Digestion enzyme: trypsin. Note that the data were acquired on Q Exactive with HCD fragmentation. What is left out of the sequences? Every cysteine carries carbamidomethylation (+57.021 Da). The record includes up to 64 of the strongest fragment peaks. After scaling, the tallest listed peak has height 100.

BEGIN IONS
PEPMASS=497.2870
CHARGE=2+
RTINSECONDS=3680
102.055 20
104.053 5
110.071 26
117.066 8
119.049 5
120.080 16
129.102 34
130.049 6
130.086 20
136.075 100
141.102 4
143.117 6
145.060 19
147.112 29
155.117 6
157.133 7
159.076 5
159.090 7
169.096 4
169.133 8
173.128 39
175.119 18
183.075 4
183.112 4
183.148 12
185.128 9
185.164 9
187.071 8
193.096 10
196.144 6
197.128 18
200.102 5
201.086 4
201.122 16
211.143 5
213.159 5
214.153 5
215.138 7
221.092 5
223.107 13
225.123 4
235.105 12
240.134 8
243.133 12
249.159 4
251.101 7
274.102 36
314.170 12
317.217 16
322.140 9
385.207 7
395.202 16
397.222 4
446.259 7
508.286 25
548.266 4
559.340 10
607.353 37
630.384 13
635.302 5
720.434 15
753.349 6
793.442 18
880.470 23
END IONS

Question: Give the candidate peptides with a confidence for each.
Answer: ISYALEAVK
Estimated confidence: high

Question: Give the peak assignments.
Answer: {"102.055": "E immonium", "129.102": "y1-H2O", "130.086": "y1-NH3", "136.075": "Y immonium", "147.112": "y1", "173.128": "a2", "183.112": "b2-H2O", "201.122": "b2", "314.170": "internal-ALE", "317.217": "y3", "322.140": "internal-SYA", "385.207": "internal-ALEA", "397.222": "y7++", "446.259": "y4", "559.340": "y5", "630.384": "y6", "793.442": "y7", "880.470": "y8"}

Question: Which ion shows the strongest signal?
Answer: At m/z 136.075 the ion is Y immonium, which denotes the immonium ion of tyrosine.